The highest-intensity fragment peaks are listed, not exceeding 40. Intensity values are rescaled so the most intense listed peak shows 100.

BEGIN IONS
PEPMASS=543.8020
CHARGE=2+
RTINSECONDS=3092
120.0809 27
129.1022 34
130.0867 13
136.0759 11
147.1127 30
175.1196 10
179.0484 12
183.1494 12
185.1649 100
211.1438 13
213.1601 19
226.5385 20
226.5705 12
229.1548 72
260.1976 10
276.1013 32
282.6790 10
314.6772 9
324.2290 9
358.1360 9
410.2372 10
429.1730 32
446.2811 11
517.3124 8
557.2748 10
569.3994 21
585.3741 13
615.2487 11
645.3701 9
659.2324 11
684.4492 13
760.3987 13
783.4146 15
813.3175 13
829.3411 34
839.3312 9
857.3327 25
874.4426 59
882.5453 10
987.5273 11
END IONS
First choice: VINDQAWIK - 99%
Molecular formula: C50H79N13O14; Mass error: +2.3 ppm; Backbone bonds with an ion: 8 of 8; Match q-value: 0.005; Protein match: ABC transporter substrate-binding protein (CBS1_05560, A0ABX5QRY7); Protein's organism: Fervidobacterium changbaicum; Measured neutral mass: 1085.589 Da; Order taken from the database: none
Identified fragments: y1-H2O at 129.1022, y1-NH3 at 130.0867, y1 at 147.1127, a2 at 185.1649, b2 at 213.1601, y2 at 260.1976, y5-NH3++ at 314.6772, internal NDQ at 358.1360, internal NDQA at 429.1730, y3 at 446.2811, y4 at 517.3124, y5 at 645.3701, y6 at 760.3987, y7 at 874.4426, y8 at 987.5273

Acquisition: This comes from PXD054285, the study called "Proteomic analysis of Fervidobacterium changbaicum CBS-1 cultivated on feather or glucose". The specimen is from Fervidobacterium changbaicum. Sample conditions: strain: CBS-1; genome: CP026721. Protein digestion was performed with trypsin. The experiment used Orbitrap Exploris 480 as its mass spectrometer.